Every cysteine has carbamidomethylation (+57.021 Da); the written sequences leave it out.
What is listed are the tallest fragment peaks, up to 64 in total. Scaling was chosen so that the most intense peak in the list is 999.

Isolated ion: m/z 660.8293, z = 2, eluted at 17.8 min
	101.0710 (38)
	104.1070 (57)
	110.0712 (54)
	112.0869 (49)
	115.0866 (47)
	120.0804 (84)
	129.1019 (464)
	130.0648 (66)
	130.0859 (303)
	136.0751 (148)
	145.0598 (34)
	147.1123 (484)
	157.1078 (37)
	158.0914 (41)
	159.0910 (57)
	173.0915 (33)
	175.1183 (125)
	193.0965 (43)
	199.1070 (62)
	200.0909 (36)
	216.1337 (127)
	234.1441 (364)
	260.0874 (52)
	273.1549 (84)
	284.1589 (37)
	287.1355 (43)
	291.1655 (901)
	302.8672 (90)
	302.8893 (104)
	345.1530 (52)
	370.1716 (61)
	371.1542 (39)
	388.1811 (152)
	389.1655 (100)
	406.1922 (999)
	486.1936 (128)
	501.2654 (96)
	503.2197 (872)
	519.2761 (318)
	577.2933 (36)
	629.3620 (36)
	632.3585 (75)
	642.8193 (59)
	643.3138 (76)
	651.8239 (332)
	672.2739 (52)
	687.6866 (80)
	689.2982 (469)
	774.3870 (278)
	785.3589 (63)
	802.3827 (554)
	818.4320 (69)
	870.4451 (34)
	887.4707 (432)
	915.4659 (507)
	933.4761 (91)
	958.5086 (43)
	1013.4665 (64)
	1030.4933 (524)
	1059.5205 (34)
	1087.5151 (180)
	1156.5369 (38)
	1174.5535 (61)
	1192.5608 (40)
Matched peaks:
- 147.1123: y1 +K
- 234.1441: y2 +S
- 291.1655: y3 +G
- 406.1922: y4 +N(deam)
- 519.2761: y5 +L
- 632.3585: y6 +I
- 818.4320: y7 +W
- 503.2197: b5
- 689.2982: b6 +W
- 345.1530: b6(2+)
- 802.3827: b7 +I
- 915.4659: b8 +L
- 1030.4933: b9 +N(deam)
- 1087.5151: b10 +G
- 1174.5535: b11 +S
- 129.1019: y1-H2O
- 130.0859: y1-NH3
- 216.1337: y2-H2O
- 273.1549: y3-H2O
- 388.1811: y4-H2O
- 389.1655: y4-NH3
- 501.2654: y5-H2O
- 486.1936: b5-NH3
- 672.2739: b6-NH3
- 785.3589: b7-NH3
- 1013.4665: b9-NH3
- 1156.5369: b11-H2O
- 774.3870: a7
- 887.4707: a8
- 1059.5205: a10
- 651.8239: precursor-H2O(2+)
- 145.0598: int. SG
- 260.0874: int. GSD
- 112.0869: R-NH3 immonium
- 159.0910: W immonium
Match: RSGSDWILN(deam)GSK
Estimated confidence: very strong, 99%
Mass error: -2.2 ppm
Explained intensity: 84%
Bonds covered: 7 of 11
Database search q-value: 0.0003
From protein: Long-chain specific acyl-CoA dehydrogenase, mitochondrial (Acadl, P51174)
Residues: 190-201
Species: Mus musculus
Observed mass: 1319.644 Da
Order not shown by the fragments: R1-D5

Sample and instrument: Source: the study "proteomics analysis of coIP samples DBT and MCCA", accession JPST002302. Species: Mus musculus. Experimental condition: treatment: anti-MCCA antibody pull-down. Peptides were generated by digestion with trypsin. Fragmentation was carried out by HCD, with Q Exactive as the instrument.